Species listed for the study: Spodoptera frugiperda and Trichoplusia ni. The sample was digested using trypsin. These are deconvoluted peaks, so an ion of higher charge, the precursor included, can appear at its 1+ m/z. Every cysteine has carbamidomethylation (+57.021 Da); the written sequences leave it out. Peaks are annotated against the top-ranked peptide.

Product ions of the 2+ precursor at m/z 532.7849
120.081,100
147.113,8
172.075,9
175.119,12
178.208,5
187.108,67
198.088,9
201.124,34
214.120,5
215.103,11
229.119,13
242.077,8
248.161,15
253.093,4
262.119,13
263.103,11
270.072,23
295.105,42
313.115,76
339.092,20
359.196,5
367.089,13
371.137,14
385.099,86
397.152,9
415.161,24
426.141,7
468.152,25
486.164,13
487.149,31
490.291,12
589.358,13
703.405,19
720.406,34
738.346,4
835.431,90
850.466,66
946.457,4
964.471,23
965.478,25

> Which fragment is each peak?
120.081 (immonium F), 147.113 (y1), 187.108 (a2), 215.103 (b2), 248.161 (y2), 359.196 (y3-H2O), 490.291 (y4), 589.358 (y5), 703.405 (y6), 850.466 (y7)

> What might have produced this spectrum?
DVFNVLETK
Confidence: almost certain

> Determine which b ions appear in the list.
b2.